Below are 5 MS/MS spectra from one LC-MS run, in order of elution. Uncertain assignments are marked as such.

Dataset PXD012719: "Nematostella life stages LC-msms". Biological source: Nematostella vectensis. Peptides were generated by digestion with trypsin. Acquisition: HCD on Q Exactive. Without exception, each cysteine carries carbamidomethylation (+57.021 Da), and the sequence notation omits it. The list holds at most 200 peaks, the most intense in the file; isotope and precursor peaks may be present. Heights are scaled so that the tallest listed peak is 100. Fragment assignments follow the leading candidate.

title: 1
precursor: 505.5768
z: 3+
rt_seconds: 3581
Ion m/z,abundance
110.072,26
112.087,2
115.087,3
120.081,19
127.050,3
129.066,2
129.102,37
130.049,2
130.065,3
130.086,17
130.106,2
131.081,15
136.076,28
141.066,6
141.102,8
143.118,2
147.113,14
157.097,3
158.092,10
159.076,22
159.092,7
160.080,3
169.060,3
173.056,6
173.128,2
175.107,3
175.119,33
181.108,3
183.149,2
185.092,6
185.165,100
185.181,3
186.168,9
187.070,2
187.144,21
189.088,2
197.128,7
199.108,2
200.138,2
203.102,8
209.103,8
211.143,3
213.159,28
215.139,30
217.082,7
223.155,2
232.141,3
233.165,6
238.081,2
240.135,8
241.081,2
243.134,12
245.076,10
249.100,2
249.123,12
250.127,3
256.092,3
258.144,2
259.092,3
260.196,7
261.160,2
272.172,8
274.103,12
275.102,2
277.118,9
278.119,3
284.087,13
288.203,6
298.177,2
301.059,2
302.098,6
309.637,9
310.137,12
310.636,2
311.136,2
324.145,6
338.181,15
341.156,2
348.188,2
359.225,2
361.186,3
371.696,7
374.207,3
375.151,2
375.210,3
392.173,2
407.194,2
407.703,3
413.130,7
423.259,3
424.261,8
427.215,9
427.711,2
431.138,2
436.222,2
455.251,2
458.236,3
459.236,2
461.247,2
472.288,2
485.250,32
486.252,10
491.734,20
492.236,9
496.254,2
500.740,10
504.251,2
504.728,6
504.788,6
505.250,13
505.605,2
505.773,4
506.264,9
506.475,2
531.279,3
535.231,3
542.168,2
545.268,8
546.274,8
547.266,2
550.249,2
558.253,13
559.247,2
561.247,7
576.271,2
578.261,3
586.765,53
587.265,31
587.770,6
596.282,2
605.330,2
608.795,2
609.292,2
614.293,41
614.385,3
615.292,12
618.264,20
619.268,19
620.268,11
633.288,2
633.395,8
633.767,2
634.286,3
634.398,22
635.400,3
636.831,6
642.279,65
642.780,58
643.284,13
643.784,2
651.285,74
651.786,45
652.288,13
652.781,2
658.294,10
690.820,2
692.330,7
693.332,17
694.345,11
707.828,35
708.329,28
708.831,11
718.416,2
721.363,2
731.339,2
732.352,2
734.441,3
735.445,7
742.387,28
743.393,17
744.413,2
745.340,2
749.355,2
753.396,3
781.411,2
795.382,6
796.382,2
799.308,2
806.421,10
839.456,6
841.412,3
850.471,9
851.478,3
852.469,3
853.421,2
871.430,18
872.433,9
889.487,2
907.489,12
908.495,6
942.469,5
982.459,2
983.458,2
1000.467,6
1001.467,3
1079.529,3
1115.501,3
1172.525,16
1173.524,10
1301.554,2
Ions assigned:
y1 +R 175.119
y2 +Y 338.181
y3 +F 485.250
y4 +E 614.293
y5 +K 742.387
y5++ 371.696
y6 +E 871.430
y6++ 436.222
y7 +E 1000.467
y7++ 500.740
y8 +D 1115.501
y8++ 558.253
y9 +G 1172.525
y9++ 586.765
y10 +E 1301.554
y10++ 651.285
y11++ +L 707.828
b2 +VL 213.159
y1-NH3 158.092
y4-H2O 596.282
y6-H2O 853.421
y6-H2O++ 427.215
y7-H2O 982.459
y7-H2O++ 491.734
y10-H2O++ 642.279
a2 185.165
internal EG-CO 159.076
internal EG-H2O 169.060
internal GD 173.056
internal EG 187.070
internal LE-CO 215.139
internal DE-CO 217.082
internal EK-H2O 240.135
internal EE-H2O 241.081
internal LE 243.134
internal DE 245.076
internal EF-CO 249.123
internal EK 258.144
internal EE 259.092
internal EF 277.118
internal EGD-H2O 284.087
internal EGD 302.098
internal EGDE 431.138
R-NH3 immonium 112.087
F immonium 120.081
Y immonium 136.076
internal EG-CO 13C 160.080
a2 13C 186.168
internal EF-CO 13C 250.127
internal EF 13C 278.119
y3 13C 486.252
y7-H2O++ 13C 492.236
y9++ 13C 587.265
y9++ 13C2 587.770
y4 13C 615.292
y10-H2O++ 13C 642.780
y10-H2O++ 13C2 643.284
y10-H2O++ 13C3 643.784
y10++ 13C 651.786
y10++ 13C2 652.288
y11++ 13C 708.329
y11++ 13C2 708.831
y5 13C 743.393
y6 13C 872.433
y7-H2O 13C 983.458
y7 13C 1001.467
y9 13C 1173.524
First choice: VLEGDEEKEFYR with an M+1 precursor
P(correct): 0.99
Chemical formula: C67H100N16O24 | Bonds covered: 11 of 11 | Neutral mass: 1513.709 Da (M+1 peak) | Stretches of unproven order: none

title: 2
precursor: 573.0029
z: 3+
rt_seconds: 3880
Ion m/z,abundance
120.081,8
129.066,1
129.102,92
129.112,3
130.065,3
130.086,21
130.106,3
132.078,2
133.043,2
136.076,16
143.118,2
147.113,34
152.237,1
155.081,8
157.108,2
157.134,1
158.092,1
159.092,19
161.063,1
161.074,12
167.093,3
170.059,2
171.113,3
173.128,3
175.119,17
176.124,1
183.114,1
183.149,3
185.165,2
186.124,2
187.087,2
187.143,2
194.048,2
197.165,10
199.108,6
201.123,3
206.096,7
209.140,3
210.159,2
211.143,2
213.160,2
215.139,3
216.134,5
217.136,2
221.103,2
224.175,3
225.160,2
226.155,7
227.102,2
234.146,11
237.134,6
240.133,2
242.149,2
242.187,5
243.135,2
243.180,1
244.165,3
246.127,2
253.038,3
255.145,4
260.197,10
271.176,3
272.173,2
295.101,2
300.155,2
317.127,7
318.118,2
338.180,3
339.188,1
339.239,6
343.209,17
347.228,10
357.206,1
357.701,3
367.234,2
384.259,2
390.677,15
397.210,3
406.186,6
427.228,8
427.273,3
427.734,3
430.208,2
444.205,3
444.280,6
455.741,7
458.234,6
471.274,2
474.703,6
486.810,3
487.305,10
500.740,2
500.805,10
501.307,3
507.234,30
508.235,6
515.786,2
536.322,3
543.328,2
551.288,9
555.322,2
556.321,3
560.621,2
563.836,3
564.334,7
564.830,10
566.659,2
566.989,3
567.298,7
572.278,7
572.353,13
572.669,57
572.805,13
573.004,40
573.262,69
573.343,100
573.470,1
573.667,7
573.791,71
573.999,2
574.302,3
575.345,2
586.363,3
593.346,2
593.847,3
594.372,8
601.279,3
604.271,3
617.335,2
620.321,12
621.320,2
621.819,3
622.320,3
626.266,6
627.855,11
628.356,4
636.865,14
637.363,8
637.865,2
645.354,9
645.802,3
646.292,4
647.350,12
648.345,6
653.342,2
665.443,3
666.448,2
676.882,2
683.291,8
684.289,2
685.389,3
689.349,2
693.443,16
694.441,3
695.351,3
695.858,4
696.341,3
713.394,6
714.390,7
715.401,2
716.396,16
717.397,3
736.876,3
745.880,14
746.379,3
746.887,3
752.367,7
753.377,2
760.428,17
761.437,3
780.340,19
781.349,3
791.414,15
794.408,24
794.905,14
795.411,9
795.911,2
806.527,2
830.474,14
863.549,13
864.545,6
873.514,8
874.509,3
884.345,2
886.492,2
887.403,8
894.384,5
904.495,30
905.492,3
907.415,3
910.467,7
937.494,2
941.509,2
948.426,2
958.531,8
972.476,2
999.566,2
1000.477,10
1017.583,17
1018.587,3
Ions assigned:
y1 +K 147.113
y2 +S 234.146
y3 +L 347.228
y4 +P 444.280
y6 +NS 645.354
y7 +A 716.396
y8++ +H 427.228
y9 +G 910.467
y9++ 455.741
b6 594.372
b7 +V 693.443
b8 +L 806.527
b9 +G 863.549
b10++ +H 500.805
b11++ +A 536.322
b12++ +N 593.346
b13++ +S 636.865
b14++ +P 685.389
y1-H2O 129.102
y1-NH3 130.086
y2-H2O 216.134
b2-NH3 237.134
b3-H2O++ 175.119
b13-H2O++ 627.855
b14-NH3++ 676.882
a1 129.112
a7 665.443
precursor-H2O+++ 566.659
precursor-NH3+++ 566.989
precursor+++ 572.669
y2-H2O 13C 217.136
y8++ 13C 427.734
b10++ 13C 501.307
precursor+++ 13C 573.004
b12++ 13C 593.847
b13-H2O++ 13C 628.356
b13++ 13C 637.363
b13++ 13C2 637.865
a7 13C 666.448
b7 13C 694.441
y7 13C 717.397
b9 13C 864.545
First choice: RPIGIGVLGHANSPLSK with an M+1 precursor
P(correct): 0.99
Chemical formula: C76H130N24O21 | Bonds covered: 11 of 16 | Source protein: UPF0669 protein v1g209471 (v1g209471, A7SAZ1) | Neutral mass: 1715.987 Da (M+1 peak) | Stretches of unproven order: R1-G6

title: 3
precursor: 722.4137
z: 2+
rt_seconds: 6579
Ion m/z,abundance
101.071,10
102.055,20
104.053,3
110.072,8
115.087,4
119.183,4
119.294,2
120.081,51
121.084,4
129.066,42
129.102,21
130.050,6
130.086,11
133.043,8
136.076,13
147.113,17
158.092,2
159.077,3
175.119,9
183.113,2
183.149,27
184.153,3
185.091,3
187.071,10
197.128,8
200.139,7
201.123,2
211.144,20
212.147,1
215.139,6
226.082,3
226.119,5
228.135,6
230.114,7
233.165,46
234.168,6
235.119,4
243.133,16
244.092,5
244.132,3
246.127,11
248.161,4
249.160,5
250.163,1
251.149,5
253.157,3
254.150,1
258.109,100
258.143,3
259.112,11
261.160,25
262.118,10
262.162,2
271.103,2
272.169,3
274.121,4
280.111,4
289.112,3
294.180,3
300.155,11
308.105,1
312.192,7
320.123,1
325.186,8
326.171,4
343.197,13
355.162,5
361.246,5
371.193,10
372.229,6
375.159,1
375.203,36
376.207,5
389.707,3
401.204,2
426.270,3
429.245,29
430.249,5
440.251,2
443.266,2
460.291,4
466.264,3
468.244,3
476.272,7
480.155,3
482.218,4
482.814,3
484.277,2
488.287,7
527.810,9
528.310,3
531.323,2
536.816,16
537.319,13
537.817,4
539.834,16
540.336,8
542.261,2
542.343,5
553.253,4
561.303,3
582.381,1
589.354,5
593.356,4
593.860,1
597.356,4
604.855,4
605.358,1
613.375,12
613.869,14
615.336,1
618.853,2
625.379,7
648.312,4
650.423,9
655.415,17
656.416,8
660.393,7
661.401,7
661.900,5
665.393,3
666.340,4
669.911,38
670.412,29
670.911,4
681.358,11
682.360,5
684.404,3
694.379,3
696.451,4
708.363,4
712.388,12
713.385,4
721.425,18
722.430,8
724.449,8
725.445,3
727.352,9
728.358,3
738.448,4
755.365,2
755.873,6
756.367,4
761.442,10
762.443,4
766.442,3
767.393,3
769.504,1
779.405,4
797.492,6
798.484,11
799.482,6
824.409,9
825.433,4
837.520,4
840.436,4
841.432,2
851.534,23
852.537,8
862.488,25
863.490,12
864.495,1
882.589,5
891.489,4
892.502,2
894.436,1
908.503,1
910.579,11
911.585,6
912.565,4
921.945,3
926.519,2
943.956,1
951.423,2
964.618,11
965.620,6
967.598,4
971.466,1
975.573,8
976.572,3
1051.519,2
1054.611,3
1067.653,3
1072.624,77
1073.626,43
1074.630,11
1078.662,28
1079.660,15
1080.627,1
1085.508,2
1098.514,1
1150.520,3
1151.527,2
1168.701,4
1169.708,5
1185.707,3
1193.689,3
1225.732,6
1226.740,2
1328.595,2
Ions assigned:
y1 +K 147.113
y2 +T 248.161
y3 +L 361.246
y4 +D 476.272
y5 +L 589.354
y6 +A 660.393
y7 +T 761.442
y8 +T 862.488
y9 +L 975.573
y9++ 488.287
y10 +P 1072.624
y10++ 536.816
y11 +L 1185.707
y11++ 593.356
b2 +AG 129.066
b3 +E 258.109
b4 +L 371.193
b5 +P 468.244
y1-H2O 129.102
y1-NH3 130.086
y10-H2O 1054.611
y10-H2O++ 527.810
a2 101.071
a3 230.114
a4 343.197
a5 440.251
internal PLT-H2O 294.180
internal GEL 300.155
internal PLT 312.192
internal TALD 401.204
internal PLTTA 484.277
E immonium 102.055
b3 13C 259.112
y10-H2O++ 13C 528.310
y10++ 13C 537.319
y10++ 13C2 537.817
y11++ 13C 593.860
y6 13C 661.401
y7 13C 762.443
y8 13C 863.490
y8 13C2 864.495
y9 13C 976.572
y10 13C 1073.626
y10 13C2 1074.630
First choice: AGELPLTTALDLTK with an M+1 precursor
P(correct): 0.99
Chemical formula: C64H111N15O22 | Bonds covered: 12 of 13 | Source protein: Aminopeptidase (NEMVEDRAFT_v1g102784, A7S394) | Neutral mass: 1442.813 Da (M+1 peak) | Stretches of unproven order: A1-G2

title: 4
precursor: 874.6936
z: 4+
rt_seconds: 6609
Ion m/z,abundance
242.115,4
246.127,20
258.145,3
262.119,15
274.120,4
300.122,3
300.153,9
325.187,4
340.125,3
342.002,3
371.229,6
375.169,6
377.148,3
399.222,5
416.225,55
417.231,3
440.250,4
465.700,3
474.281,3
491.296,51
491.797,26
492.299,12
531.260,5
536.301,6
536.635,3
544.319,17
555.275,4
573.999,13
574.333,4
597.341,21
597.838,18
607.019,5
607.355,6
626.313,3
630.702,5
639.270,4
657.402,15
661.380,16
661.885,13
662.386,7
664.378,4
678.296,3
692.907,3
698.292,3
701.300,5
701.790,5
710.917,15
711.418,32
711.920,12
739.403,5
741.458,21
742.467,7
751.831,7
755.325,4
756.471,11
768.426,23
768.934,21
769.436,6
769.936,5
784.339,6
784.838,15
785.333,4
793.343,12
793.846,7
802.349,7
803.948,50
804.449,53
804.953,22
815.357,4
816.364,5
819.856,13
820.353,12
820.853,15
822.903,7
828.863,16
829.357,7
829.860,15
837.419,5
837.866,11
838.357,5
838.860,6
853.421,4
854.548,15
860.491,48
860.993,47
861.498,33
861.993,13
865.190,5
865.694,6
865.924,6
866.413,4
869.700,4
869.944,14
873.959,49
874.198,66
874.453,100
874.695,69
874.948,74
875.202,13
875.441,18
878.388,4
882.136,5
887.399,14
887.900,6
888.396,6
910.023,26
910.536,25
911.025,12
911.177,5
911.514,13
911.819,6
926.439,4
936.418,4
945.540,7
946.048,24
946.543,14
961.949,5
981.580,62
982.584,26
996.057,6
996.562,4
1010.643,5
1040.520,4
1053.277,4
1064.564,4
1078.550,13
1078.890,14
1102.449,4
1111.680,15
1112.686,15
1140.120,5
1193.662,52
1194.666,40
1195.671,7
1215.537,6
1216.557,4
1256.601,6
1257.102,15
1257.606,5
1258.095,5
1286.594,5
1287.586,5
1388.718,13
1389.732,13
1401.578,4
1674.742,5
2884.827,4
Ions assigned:
y4 416.225
y5 +K 544.319
y6 +L 657.402
y7 +V 756.471
y9 +PQ 981.580
y9++ 491.296
y11 +PD 1193.662
y11++ 597.341
y12++ +K 661.380
y13++ +V 710.917
y13+++ 474.281
y14++ +D 768.426
y15++ +A 803.948
y15+++ 536.301
y16++ +L 860.491
y16+++ 573.999
y17++ +V 910.023
y17+++ 607.019
y18++ +A 945.540
y18+++ 630.702
y19++ +T 996.057
y19+++ 664.378
b2 +FN 262.119
b3 +D 377.148
b10 1102.449
b11 +I 1215.537
b13 +AD 1401.578
b13++ 701.300
b14++ +T 751.831
b15++ +T 802.349
b16 +A 1674.742
b16++ 837.866
b17++ +V 887.399
b24++ 1256.601
b15-H2O++ 793.343
b16-H2O++ 828.863
b17-H2O++ 878.388
precursor-NH3++++ 869.700
internal PGS 242.115
internal DIA 300.153
internal PQV 325.187
internal SHD 340.125
internal VLAD 399.222
internal DVKP 440.250
y4 13C 417.231
y9++ 13C 491.797
y9++ 13C2 492.299
y15+++ 13C 536.635
y16+++ 13C 574.333
y11++ 13C 597.838
y17+++ 13C 607.355
y12++ 13C 661.885
y12++ 13C2 662.386
y13++ 13C 711.418
y13++ 13C2 711.920
y14++ 13C 768.934
y14++ 13C2 769.436
y14++ 13C3 769.936
b15-H2O++ 13C 793.846
y15++ 13C 804.449
y15++ 13C2 804.953
b16-H2O++ 13C 829.357
b16-H2O++ 13C2 829.860
y16++ 13C 860.993
y16++ 13C2 861.498
y16++ 13C3 861.993
precursor-NH3++++ 13C 869.944
b17++ 13C 887.900
b17++ 13C2 888.396
y18++ 13C 946.048
y18++ 13C2 946.543
y9 13C 982.584
y19++ 13C 996.562
y11 13C 1194.666
y11 13C2 1195.671
b24++ 13C 1257.102
b24++ 13C2 1257.606
First choice: FNDGDTISHDIADTTAVLADVKPDPQVLKPGSR with an M+3 precursor
P(correct): 0.99
Chemical formula: C151H242N42O53 | Bonds covered: 19 of 32 | Source protein: Tudor domain-containing protein (NEMVEDRAFT_v1g248415, A7T0X8) | Neutral mass: 3494.745 Da (M+3 peak) | Stretches of unproven order: F1-N2, G4-D10, A12-D13, P23-D24, P25-Q26, P30-R33

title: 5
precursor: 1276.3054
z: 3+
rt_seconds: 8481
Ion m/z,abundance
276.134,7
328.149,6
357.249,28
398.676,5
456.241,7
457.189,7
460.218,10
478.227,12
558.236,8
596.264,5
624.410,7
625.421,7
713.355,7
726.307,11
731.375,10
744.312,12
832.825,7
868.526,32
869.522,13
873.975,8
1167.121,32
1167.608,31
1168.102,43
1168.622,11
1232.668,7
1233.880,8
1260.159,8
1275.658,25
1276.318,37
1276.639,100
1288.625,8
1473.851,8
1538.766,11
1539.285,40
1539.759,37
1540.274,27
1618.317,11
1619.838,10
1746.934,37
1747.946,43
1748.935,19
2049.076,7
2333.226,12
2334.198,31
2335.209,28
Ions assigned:
y3 +PLK 357.249
y6 +PGI 624.410
y8 +PF 868.526
y15 1746.934
y15++ 873.975
y21 2333.226
y21++ 1167.121
y22++ +W 1260.159
y27++ 1538.766
b4 478.227
b4-H2O 460.218
b7-H2O 731.375
b12-H2O 1288.625
internal FQ 276.134
internal PTE 328.149
internal PTEE 457.189
internal PTEET 558.236
y8 13C 869.522
y15 13C 1747.946
y15 13C2 1748.935
First choice: TFQTLGTPTEETWPGMTSLPDYVEFKPFPGIPLK with an M+2 precursor
P(correct): 0.60
Neutral mass: 3825.894 Da (M+2 peak)